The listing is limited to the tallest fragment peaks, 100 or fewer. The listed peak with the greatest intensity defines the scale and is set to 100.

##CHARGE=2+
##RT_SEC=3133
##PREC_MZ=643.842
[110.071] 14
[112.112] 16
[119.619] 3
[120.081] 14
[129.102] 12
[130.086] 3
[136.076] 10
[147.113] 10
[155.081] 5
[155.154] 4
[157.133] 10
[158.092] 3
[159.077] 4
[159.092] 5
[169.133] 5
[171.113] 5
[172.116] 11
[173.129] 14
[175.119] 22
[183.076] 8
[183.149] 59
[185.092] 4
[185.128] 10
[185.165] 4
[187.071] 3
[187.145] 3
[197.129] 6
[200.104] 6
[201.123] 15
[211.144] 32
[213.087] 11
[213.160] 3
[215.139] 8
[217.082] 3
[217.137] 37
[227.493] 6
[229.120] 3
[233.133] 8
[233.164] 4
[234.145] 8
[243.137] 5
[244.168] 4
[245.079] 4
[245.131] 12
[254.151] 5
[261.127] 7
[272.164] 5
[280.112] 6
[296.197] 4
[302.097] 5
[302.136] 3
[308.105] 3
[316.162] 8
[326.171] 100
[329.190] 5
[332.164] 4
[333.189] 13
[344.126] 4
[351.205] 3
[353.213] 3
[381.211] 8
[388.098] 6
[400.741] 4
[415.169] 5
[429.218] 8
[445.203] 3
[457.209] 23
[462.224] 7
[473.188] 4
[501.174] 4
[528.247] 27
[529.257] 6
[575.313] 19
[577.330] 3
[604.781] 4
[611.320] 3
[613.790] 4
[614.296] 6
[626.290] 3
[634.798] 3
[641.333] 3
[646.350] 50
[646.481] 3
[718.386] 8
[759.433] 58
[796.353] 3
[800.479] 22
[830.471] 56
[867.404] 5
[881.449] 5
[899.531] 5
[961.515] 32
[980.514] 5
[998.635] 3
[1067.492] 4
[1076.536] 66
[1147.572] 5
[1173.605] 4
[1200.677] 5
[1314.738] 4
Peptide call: (+26.02)-LADMALALESAR
Probability: 85%
Not ruled out: another sequence or form 15%
Modifications: an acetaldehyde adduct on the N-terminus; Theoretical neutral mass: 1285.6700 Da; Matched intensity: 58%; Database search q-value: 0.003; Observed mass: 1285.669 Da
Peak identities: 175.119 is y(1) +R | 333.189 is y(3) +SA | 462.224 is y(4) +E | 575.313 is y(5) +L | 646.350 is y(6) +A | 759.433 is y(7) +L | 830.471 is y(8) +A | 961.515 is y(9) +M | 1076.536 is y(10) +D | 1147.572 is y(11) +A | 211.144 is b(2) +(+26.02)-LA | 326.171 is b(3) +D | 457.209 is b(4) +M | 528.247 is b(5) +A | 641.333 is b(6) +L | 158.092 is y(1)-NH3 | 316.162 is y(3)-NH3 | 445.203 is y(4)-NH3 | 112.112 is a(1) | 183.149 is a(2) | 429.218 is a(4) | 157.133 is internal-AL-CO | 159.077 is internal-SA | 185.128 is internal-AL | 187.071 is internal-AD | 217.082 is internal-ES

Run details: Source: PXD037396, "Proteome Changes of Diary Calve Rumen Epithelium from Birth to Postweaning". The specimen is from Bos taurus. Sample conditions: strain: Holstein; material: rumen epithelium. Digest: trypsin. Setup: Q Exactive HF, HCD.